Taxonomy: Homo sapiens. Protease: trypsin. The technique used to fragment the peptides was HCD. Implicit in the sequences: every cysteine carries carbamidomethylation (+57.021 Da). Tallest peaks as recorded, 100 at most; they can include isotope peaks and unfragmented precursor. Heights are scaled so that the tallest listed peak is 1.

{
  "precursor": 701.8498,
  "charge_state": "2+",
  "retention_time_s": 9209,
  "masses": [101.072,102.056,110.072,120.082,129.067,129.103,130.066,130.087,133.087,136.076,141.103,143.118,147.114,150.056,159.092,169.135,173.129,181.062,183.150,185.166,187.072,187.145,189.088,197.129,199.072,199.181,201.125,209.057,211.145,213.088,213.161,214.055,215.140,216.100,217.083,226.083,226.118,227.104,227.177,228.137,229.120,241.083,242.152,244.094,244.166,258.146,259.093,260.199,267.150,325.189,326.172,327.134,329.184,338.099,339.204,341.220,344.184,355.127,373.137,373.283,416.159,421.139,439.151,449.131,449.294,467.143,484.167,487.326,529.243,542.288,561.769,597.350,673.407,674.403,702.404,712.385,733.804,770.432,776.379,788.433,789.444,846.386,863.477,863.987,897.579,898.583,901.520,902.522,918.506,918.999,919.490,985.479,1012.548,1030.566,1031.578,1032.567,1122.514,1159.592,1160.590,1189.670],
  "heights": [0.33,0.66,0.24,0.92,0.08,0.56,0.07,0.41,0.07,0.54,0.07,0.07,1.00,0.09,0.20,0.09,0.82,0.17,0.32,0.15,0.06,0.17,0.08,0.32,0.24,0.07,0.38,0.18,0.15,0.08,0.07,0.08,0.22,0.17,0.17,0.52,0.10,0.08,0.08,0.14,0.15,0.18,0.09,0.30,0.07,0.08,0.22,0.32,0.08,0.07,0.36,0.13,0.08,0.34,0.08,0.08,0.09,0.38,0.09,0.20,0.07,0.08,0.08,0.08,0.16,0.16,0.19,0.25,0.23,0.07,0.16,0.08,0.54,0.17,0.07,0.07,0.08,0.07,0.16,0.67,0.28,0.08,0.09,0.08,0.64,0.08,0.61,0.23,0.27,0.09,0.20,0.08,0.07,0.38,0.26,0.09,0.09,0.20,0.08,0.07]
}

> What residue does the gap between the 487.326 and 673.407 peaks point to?
Between the peaks lies a gap of 186.081, matching tryptophan (W), for which the residue mass is 186.079.

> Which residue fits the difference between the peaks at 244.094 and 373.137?
The gap is 129.043, which matches glutamate (E), residue mass 129.043.

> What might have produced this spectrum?
ENEELDWNLLK, probability 99%

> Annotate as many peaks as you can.
a1 102.056
y1-H2O 129.103
y1-NH3 130.087
y1 147.114
immonium W 159.092
a2 216.100
b2-H2O 226.083
b2 244.094
y2 260.199
int(NLL) 341.220
b3-H2O 355.127
b3 373.137
y3 373.283
int(DWN) 416.159
b4-H2O 484.167
y4 487.326
int(LDWN) 529.243
y5 673.407
y6 788.433
y7 901.520
y7 iso1 902.522
y8-H2O 1012.548
y8 1030.566
y8 iso1 1031.578

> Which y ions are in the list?
y1, y2, y3, y4, y5, y6, y7 and y8.

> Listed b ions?
b2 and b3.